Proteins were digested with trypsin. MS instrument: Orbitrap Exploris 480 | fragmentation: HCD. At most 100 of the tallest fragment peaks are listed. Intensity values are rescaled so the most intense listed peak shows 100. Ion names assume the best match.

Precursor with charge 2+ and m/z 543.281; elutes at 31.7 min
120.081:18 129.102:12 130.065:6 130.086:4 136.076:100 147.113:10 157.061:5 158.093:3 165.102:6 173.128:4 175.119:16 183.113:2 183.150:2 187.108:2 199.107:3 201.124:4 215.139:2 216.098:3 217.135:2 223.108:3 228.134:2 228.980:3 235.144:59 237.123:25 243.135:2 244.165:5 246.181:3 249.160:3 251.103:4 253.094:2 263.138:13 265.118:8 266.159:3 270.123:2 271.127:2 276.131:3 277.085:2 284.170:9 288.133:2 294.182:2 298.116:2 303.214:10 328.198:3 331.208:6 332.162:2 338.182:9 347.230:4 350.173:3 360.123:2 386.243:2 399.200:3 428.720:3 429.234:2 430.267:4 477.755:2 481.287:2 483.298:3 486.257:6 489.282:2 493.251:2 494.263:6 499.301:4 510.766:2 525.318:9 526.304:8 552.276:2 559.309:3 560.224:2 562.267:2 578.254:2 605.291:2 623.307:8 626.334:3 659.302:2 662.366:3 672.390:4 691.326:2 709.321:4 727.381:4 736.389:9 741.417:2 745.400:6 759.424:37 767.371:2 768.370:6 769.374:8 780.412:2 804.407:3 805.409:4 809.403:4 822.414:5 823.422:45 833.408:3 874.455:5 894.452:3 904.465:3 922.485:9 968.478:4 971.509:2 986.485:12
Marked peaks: 136.076 Y immonium; 235.144 a2; 823.422 y7; 759.424 y7-CH4SO; 263.138 b2; 986.485 y8; 129.102 y1-H2O; 147.113 y1; 922.485 y8-CH4SO; 736.389 y6; 623.307 y5; 494.263 y4; 130.086 y1-NH3; 173.128 internal SL-CO; 347.230 y3; 251.103 internal YS; 430.267 y4-CH4SO; 672.390 y6-CH4SO; 201.124 internal SL; 968.478 y8-H2O; 805.409 y7-H2O; 559.309 y5-CH4SO; 223.108 internal YS-CO; 246.181 y2; 350.173 b3; 605.291 y5-H2O; 332.162 b3-H2O; 183.113 internal SL-H2O; 215.139 internal LE-CO; 243.135 internal LE; 277.085 internal EM(+15.99)
Rank 1: VYSLEM(+15.99)TVK, probability 0.99
Theoretical neutral mass: 1084.5474 Da
Bonds covered: 8 of 8
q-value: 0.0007
Order not fixed by the main ion series: none